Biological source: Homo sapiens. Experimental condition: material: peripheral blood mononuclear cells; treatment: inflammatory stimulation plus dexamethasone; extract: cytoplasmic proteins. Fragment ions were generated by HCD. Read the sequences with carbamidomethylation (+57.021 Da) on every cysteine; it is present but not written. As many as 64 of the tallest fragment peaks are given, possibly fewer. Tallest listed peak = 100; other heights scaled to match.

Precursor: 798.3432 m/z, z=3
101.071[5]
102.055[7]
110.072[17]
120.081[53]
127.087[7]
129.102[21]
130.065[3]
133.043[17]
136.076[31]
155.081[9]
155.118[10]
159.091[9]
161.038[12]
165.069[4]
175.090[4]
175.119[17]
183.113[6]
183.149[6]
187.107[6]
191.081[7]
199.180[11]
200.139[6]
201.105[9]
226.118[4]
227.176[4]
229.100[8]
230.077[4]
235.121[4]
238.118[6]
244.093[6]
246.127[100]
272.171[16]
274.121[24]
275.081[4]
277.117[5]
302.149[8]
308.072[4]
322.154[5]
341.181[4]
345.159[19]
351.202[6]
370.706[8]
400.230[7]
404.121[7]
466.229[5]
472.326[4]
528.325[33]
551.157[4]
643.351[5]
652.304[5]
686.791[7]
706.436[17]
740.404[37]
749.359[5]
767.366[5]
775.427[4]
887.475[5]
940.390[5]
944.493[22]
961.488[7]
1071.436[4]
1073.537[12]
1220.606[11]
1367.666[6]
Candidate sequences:
1) CIAMM(ox)CNEFFEGFPDKQPR (confidence 65%)
2) CIAM(ox)MCNEFFEGFPDKQPR (confidence 35%)
Protein: Protein S100-A4 (S100A4, P26447)
Residues: 81-99
Measured neutral mass: 2392.008 Da
Peaks accounted for (first sequence): 101.071 = imm(Q), 102.055 = imm(E), 120.081 = imm(F), 133.043 = a1, 175.119 = y1, 226.118 = int QP, 244.093 = int NE, 246.127 = a2, 272.171 = y2, 274.121 = b2, 275.081 = int CN, 277.117 = int EF, 302.149 = int GFP, 308.072 = int M(ox)C, 341.181 = int PDK, 345.159 = b3, 370.706 = y6²⁺, 400.230 = y3, 404.121 = int CNE, 528.325 = y4, 551.157 = int M(ox)CNE, 643.351 = y5, 740.404 = y6, 887.475 = y7, 944.493 = y8, 1073.537 = y9, 1220.606 = y10, 1367.666 = y11